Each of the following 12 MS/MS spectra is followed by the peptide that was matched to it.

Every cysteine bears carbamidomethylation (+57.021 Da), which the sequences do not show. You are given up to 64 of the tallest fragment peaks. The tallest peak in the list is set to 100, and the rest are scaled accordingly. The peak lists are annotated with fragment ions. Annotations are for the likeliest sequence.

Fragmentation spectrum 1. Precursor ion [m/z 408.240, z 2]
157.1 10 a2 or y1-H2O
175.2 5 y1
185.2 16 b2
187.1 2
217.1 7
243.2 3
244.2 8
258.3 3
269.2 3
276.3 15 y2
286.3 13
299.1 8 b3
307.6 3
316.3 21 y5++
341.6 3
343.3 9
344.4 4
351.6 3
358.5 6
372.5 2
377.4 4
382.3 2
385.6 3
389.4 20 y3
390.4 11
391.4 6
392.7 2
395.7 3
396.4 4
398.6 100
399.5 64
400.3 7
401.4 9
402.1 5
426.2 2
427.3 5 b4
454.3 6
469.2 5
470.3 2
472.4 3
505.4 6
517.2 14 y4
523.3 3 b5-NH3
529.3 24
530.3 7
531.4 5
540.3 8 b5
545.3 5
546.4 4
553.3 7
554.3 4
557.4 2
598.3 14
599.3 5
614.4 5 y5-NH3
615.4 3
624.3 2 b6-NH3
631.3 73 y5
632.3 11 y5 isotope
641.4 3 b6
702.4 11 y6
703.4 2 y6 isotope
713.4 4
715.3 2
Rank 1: LANQLTR
ID confidence: 99%
Mods: none
Calculated monoisotopic mass: 814.4661 Da
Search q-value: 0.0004

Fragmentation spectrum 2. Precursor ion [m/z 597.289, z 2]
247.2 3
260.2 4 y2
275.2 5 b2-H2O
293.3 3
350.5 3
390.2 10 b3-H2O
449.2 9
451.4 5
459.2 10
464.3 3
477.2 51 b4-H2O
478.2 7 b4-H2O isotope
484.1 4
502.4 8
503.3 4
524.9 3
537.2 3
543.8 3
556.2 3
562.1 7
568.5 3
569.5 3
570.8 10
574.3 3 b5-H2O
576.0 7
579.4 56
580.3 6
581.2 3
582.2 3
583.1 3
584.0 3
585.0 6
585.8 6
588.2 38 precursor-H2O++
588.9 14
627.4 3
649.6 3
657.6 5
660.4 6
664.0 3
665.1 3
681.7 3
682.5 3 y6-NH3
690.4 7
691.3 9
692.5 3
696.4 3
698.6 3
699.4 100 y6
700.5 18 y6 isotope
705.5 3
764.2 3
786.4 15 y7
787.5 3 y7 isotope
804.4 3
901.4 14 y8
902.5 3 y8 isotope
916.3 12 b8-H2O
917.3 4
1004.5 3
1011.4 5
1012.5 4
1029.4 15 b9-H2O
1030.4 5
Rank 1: EYDSPDNLLK
ID confidence: 90%
Mods: none
Calculated monoisotopic mass: 1192.5612 Da
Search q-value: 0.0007

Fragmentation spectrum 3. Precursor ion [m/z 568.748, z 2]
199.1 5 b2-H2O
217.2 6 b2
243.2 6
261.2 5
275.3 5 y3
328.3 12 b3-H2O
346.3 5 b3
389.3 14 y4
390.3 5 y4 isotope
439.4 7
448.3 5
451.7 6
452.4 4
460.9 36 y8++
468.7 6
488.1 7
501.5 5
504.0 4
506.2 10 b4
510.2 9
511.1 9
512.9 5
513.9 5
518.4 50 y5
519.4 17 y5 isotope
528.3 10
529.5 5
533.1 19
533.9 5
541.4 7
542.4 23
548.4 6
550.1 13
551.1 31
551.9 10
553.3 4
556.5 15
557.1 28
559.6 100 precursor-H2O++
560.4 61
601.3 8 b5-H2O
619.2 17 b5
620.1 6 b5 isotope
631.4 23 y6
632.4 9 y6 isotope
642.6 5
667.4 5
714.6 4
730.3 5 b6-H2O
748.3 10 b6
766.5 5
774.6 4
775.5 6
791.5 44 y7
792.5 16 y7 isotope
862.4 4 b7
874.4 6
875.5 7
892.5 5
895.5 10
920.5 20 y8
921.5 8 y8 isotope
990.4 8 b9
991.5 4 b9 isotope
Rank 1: DTECIENGAK
ID confidence: 99%
Mods: only the fixed ones
Calculated monoisotopic mass: 1135.4816 Da
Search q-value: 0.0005

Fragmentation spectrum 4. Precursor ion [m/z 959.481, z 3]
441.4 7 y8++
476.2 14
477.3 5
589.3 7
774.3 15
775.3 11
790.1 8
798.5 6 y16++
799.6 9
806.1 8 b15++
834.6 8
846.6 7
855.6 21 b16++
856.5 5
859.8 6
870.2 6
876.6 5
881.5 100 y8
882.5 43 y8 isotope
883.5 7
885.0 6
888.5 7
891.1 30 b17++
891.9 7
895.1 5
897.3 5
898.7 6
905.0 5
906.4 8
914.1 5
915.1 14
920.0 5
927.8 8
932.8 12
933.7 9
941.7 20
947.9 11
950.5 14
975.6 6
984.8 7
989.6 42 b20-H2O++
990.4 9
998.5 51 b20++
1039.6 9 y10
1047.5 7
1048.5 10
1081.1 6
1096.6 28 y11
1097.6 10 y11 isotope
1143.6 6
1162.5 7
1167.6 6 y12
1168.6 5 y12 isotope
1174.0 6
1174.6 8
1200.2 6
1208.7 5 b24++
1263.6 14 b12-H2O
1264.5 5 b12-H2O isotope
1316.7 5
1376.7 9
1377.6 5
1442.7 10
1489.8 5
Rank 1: IMGDLPESDHGETLDVAGSAPPIISQVK
ID confidence: 90%
Mods: none
Calculated monoisotopic mass: 2875.4273 Da
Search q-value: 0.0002

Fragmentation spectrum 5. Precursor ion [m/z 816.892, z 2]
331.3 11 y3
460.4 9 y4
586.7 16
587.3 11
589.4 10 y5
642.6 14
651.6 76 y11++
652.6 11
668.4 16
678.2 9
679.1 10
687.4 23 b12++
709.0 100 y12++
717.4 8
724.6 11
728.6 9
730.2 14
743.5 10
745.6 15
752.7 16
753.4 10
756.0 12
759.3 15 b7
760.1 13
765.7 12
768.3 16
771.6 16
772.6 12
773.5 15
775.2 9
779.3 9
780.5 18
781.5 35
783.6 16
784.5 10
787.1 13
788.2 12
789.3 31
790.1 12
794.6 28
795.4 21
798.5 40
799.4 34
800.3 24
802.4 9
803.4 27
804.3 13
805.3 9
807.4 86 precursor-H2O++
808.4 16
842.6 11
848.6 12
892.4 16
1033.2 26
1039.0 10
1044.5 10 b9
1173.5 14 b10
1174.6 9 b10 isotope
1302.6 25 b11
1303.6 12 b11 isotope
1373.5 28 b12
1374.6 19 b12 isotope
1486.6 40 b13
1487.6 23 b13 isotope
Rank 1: TDDEAVQREEEAIK
ID confidence: 98%
Mods: none
Calculated monoisotopic mass: 1631.7639 Da
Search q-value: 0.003

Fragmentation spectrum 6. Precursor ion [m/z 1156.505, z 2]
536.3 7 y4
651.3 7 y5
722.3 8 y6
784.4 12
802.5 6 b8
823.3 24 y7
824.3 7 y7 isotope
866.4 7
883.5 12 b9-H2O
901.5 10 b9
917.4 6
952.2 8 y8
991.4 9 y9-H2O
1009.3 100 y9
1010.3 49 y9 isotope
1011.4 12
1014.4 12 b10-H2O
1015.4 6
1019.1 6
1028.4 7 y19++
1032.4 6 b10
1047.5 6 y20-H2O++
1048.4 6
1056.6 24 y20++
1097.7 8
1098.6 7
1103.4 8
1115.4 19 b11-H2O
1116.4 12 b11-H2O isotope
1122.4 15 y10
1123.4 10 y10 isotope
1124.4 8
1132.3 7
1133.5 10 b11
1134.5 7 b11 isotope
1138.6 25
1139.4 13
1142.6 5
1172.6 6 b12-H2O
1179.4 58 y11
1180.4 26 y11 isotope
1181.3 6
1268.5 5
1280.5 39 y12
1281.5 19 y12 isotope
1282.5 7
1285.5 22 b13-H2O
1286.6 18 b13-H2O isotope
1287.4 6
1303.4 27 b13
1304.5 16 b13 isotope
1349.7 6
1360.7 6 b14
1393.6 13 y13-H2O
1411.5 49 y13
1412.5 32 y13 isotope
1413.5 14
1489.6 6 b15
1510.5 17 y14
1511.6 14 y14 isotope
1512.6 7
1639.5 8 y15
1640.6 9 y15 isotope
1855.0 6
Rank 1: TVGEASQEVMTGIGETADDMDR
ID confidence: 99%
Mods: none
Calculated monoisotopic mass: 2310.9944 Da
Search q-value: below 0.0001

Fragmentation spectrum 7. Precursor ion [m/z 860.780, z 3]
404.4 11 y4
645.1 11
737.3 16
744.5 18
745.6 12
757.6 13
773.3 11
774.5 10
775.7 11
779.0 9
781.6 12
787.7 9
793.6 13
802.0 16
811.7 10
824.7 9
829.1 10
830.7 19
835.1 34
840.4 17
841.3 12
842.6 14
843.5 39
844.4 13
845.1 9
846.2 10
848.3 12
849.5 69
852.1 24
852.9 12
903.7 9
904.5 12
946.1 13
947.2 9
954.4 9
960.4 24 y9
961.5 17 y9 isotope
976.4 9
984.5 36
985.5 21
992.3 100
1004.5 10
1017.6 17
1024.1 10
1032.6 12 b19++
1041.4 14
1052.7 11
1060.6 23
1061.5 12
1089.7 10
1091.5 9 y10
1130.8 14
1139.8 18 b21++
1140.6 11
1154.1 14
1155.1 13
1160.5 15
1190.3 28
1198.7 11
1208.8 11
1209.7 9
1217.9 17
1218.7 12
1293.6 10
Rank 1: FEKGETIAVTVLNSMGEEQITGVK
ID confidence: 90%
Mods: none
Calculated monoisotopic mass: 2579.3153 Da
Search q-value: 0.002

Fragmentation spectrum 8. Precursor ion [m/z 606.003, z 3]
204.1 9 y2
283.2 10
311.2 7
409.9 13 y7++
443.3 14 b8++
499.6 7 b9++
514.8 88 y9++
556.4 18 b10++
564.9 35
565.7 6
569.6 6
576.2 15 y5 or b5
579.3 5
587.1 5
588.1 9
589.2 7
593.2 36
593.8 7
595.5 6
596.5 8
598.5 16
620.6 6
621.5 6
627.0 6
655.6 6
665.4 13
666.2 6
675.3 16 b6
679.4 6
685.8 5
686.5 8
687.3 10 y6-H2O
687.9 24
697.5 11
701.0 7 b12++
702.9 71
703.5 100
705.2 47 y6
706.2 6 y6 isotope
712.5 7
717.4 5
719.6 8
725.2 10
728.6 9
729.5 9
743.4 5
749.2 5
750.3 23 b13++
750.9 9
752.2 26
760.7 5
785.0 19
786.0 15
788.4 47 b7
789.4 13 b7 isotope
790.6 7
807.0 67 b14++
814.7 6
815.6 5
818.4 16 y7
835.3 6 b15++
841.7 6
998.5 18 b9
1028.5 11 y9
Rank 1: VPSYEVIPLIECVLGK
ID confidence: 90%
Mods: only the fixed ones
Calculated monoisotopic mass: 1814.9852 Da
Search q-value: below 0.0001

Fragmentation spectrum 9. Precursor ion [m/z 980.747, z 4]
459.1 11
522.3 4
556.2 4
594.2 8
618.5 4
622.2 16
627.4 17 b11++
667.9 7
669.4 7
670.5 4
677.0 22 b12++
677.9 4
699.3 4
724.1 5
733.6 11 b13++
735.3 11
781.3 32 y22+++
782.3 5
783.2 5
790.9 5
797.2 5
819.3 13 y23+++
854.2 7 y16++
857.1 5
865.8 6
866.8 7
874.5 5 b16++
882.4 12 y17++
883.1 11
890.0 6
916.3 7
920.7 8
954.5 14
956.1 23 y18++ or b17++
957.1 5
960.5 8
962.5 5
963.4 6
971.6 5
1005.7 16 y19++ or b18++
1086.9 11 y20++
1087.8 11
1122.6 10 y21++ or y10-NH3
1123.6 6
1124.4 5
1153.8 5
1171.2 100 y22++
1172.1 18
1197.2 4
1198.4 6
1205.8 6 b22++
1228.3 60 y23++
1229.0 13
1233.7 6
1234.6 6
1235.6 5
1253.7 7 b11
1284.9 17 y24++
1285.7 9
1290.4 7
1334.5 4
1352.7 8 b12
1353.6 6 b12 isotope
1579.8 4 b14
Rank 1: ELPDEDKIELAVINPAYVM[+15.9949]GPVINGSM[+15.9949]STSSEVVKR
ID confidence: 90%
Mods: oxidation on M19 and oxidation on M27
Calculated monoisotopic mass: 3918.9595 Da
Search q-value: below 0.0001

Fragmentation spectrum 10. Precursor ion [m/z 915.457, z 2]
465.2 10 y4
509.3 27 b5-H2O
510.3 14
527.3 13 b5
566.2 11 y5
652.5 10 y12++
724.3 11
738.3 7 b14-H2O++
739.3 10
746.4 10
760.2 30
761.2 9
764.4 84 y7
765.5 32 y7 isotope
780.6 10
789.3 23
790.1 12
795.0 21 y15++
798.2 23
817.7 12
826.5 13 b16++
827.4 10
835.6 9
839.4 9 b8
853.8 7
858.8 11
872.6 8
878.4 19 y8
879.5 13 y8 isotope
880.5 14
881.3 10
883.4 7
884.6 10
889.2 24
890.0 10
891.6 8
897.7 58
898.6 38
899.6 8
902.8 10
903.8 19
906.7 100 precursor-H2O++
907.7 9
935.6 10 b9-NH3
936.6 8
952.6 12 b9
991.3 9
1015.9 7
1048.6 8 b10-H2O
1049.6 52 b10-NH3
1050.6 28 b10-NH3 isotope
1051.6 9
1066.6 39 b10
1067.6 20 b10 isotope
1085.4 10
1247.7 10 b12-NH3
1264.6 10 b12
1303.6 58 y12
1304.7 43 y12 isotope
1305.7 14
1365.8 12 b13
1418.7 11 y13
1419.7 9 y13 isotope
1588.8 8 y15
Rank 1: QIGLDPSKLNPTTQTGC
ID confidence: 99%
Mods: only the fixed ones
Calculated monoisotopic mass: 1828.8989 Da
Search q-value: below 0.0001

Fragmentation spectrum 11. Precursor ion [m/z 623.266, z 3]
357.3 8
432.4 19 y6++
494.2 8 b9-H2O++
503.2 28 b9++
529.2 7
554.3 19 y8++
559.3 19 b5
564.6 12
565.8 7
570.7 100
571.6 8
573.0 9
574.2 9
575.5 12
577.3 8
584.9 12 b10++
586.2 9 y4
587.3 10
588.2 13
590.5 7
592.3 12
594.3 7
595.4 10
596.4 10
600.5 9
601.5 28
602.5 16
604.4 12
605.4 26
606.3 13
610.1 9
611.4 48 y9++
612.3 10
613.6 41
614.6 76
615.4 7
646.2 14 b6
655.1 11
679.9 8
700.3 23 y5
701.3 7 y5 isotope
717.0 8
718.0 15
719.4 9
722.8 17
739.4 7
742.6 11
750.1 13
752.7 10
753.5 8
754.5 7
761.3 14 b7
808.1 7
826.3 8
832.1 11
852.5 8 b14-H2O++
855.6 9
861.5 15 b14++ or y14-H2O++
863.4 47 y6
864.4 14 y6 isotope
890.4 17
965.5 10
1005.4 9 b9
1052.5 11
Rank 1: KTDDVSDDEYNEFYK
ID confidence: 99%
Mods: none
Calculated monoisotopic mass: 1866.7796 Da
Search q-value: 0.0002

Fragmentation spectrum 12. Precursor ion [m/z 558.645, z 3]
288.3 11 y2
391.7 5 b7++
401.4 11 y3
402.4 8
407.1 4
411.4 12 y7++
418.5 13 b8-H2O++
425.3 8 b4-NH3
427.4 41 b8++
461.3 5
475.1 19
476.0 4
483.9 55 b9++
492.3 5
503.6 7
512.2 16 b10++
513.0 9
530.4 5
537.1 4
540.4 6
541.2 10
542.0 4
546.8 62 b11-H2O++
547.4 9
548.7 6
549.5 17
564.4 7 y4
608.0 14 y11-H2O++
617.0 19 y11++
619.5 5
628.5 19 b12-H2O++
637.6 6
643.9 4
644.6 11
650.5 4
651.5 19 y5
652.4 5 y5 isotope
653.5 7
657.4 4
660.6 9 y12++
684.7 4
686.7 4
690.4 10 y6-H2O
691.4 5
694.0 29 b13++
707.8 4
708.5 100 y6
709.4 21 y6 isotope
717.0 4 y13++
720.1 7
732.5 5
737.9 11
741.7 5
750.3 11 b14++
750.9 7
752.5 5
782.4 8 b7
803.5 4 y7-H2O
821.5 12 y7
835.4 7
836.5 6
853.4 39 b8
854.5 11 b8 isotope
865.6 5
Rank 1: QLLSPENALGSYLIR
ID confidence: 99%
Mods: none
Calculated monoisotopic mass: 1672.9148 Da
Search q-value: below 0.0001

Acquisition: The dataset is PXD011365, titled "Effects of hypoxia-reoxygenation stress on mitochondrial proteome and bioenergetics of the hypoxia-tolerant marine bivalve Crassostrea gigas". Species: Magallana gigas. Digest: trypsin. Fragment tolerance: 0.5 m/z.